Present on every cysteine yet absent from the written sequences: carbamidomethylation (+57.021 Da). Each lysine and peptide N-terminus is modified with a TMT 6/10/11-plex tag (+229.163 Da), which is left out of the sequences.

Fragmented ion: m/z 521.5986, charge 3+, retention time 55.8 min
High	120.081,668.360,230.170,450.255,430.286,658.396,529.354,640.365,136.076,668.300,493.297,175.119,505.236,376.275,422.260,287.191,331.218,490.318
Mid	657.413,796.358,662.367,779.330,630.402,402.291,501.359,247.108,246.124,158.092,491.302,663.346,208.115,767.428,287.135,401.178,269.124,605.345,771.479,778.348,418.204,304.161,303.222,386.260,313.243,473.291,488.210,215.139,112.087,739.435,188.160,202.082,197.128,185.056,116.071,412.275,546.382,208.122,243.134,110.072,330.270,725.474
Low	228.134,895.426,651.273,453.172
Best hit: GYAFVQYSNER
ID confidence: secure
Modified residues: only the fixed ones
Precursor mass error: +0.8 ppm
Source protein: RNA-binding protein Raly (RALY, Q9UKM9)
Species: Homo sapiens
Residues whose order the peaks leave open: A3-F4
Marked peaks: 112.087 imm R-NH3, 120.081 imm F, 136.076 imm Y, 158.092 y1-NH3, 175.119 y1, 202.082 SN internal, 228.134 VQ internal, 230.170 tag ion, 287.135 y2-NH3, 287.191 b1, 304.161 y2, 401.178 y3-NH3, 418.204 y3, 422.260 a2, 450.255 b2, 488.210 y4-NH3, 493.297 a3, 505.236 y4, 640.365 a4, 651.273 y5-NH3, 668.300 y5, 668.360 b4, 739.435 a5, 767.428 b5, 778.348 y6-H2O, 779.330 y6-NH3, 796.358 y6, 895.426 y7

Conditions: Biological source: Homo sapiens. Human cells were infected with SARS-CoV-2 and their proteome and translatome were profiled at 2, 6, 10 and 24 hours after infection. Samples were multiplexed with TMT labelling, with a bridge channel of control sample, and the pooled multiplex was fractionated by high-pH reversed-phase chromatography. Recorded for this sample: run type: fraction series; material: cells; fraction: 3. The protein sample was treated with trypsin for digestion. Mass spectrometer Q Exactive HF, fragmentation HCD.